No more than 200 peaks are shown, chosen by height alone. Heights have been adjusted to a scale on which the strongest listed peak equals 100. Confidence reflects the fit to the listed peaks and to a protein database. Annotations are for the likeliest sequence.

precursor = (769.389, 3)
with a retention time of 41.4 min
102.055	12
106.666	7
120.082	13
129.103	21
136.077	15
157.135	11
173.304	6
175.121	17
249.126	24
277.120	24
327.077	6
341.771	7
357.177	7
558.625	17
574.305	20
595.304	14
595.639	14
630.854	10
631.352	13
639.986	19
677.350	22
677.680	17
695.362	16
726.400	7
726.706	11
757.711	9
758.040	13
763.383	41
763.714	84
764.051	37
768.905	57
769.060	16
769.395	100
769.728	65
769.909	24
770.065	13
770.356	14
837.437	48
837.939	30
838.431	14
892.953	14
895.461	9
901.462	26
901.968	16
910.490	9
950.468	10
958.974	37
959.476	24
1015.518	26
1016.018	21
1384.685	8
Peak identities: 175.121 = y1; 574.305 = y9(2+); 630.854 = y10(2+); 695.362 = y11(2+); 837.437 = y13(2+); 901.462 = y14(2+); 958.974 = y15(2+); 1015.518 = y16(2+); 677.350 = y16(3+); 277.120 = b2; 892.953 = y14-17(2+); 950.468 = y15-17(2+); 102.055 = a1; 249.126 = a2; 763.383 = precursor-18(3+); 763.714 = precursor-17(3+); 357.177 = internal LDQ; 120.082 = imm F; 136.077 = imm Y; 631.352 = y10(2+)+i; 677.680 = y16(3+)+i; 764.051 = precursor-17(3+)+i; 837.939 = y13(2+)+i; 901.968 = y14(2+)+i; 959.476 = y15(2+)+i; 1016.018 = y16(2+)+i
Assignment: EFLDQHFELPYWGELARR
Probability correct: 0.90
Close rivals: n/a
Monoisotopic mass: 2305.1280 Da; Share of listed intensity explained: 56%; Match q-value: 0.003; Neutral mass: 2305.145 Da; Order taken from the database: E1-F2, H6-F7, P10-R17

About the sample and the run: Origin (species): Desulfofundulus sp. TPOSR. Conditions of this sample: strain: TPOSR (DSM 110707); genome: GCF_011393055.1; material: cells; treatment: lactate (20 mM) as electron donor; time: mid-exponential phase. Digestion was done with trypsin. Acquisition: HCD on Orbitrap Exploris 480.